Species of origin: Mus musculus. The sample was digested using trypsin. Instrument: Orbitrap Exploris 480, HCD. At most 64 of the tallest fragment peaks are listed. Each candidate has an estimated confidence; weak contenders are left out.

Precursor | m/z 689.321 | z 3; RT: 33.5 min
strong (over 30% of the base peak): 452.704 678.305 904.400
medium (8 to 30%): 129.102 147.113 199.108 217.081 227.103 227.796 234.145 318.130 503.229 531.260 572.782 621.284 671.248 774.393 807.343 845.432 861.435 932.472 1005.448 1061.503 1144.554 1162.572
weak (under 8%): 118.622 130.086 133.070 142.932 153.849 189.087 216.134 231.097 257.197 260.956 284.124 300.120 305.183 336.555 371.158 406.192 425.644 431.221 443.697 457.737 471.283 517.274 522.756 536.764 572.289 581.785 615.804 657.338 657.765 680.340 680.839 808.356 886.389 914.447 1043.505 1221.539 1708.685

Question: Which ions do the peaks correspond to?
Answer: 147.113 = y(1) +K, 234.145 = y(2) +S, 406.192 = y(4) +GD, 621.284 = y(6) +SQ, 678.305 = y(7) +G, 807.343 = y(8) +E, 904.400 = y(9) +P, 452.704 = y(9)++, 1005.448 = y(10) +T, 503.229 = y(10)++, 1221.539 = y(12) +SE, 257.197 = b(2) +KK, 129.102 = b(2)++, 774.393 = b(7), 845.432 = b(8) +A, 932.472 = b(9) +S, 1061.503 = b(10) +E, 531.260 = b(10)++, 1162.572 = b(11) +T, 581.785 = b(11)++, 130.086 = y(1)-NH3, 216.134 = y(2)-H2O, 886.389 = y(9)-H2O, 443.697 = y(9)-H2O++, 914.447 = b(9)-H2O, 457.737 = b(9)-H2O++, 1043.505 = b(10)-H2O, 1144.554 = b(11)-H2O, 572.782 = b(11)-H2O++, 189.087 = int(ST), 199.108 = int(TP), 217.081 = int(ES), 227.103 = int(PE), 231.097 = int(ET), 284.124 = int(PEG), 300.120 = int(EST-H2O), 318.130 = int(EST), 371.158 = int(PEGS)

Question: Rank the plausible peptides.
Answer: KKEESTAASETPEGSQGDSK
How sure: 99%
Also possible: none close